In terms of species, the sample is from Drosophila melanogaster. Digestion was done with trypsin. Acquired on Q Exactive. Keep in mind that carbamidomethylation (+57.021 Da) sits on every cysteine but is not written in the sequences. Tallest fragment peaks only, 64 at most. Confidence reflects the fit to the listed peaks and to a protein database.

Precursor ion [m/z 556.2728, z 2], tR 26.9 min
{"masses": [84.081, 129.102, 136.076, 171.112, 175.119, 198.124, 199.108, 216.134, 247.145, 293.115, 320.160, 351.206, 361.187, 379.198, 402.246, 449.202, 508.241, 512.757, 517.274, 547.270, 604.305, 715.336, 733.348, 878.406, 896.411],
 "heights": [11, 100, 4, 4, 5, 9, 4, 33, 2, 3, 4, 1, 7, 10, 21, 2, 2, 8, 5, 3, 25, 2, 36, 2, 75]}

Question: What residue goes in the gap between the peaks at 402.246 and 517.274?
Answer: The residue matching the gap of 115.028 is aspartate (D), residue mass 115.027.

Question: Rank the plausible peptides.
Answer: {"SKYESDGVAR": 0.99}

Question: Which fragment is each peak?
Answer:
| m/z | ion |
|---|---|
| 84.08 | immonium K-NH3 |
| 136.08 | immonium Y |
| 171.11 | VA internal |
| 175.12 | y1 |
| 198.12 | b2-H2O |
| 199.11 | b2-NH3 |
| 216.13 | b2 |
| 293.12 | YE internal |
| 351.21 | a3 |
| 361.19 | b3-H2O |
| 379.20 | b3 |
| 402.25 | y4 |
| 508.24 | b4 |
| 512.76 | y9^2+ |
| 517.27 | y5 |
| 547.27 | parent-H2O^2+ |
| 604.31 | y6 |
| 715.34 | y7-H2O |
| 733.35 | y7 |
| 878.41 | y8-H2O |
| 896.41 | y8 |

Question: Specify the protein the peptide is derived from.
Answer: Myosin heavy chain, muscle (Mhc, P05661), residues 1372 to 1381; the same sequence is also encoded elsewhere (other genes: 1).

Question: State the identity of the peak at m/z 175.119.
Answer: The peak at m/z 175.119 comes from y1, that is, the last residue (R), charge 1+.